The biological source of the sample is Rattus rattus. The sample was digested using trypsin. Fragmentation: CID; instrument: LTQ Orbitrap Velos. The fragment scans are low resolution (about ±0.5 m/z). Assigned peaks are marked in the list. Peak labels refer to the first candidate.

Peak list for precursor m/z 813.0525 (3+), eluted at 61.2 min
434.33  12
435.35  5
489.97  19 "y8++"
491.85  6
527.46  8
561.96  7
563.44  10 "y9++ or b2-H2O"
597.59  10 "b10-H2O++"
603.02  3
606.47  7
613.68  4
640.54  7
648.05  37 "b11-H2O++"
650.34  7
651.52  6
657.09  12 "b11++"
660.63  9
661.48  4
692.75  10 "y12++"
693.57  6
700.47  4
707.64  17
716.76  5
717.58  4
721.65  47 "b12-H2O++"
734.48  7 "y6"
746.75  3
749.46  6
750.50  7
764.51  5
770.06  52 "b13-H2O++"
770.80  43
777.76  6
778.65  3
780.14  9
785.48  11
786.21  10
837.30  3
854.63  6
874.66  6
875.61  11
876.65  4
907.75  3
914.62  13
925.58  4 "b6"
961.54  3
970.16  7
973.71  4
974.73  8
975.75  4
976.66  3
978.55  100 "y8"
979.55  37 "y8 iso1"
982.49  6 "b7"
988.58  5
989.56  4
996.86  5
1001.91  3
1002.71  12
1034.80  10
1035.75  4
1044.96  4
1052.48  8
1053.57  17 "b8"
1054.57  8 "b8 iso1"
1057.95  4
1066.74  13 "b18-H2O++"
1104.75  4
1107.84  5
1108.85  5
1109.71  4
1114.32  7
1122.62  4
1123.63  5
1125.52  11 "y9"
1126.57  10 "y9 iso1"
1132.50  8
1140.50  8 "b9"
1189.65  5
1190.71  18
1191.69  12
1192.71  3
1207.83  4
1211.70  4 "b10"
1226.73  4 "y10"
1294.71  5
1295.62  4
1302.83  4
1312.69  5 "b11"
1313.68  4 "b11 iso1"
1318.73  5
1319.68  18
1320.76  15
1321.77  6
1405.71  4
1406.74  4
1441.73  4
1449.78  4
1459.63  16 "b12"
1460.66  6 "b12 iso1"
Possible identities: {"(itraq8)-FETGDAGASATFPM(ox)QC(cam)SALR": "95%"}
PTMs: an iTRAQ 8-plex tag on the N-terminus, oxidation on M14 and carbamidomethylation on C16; Elemental formula: C96[13C]7H161N28[15N]O35S2; Monoisotopic mass: 2436.1357 Da; Backbone bonds with an ion: 8 of 19; Protein: Eukaryotic translation initiation factor 5A-1 (Eif5a, Q3T1J1); Order not fixed by the main ion series: F1-A6, P13-M14, Q15-R20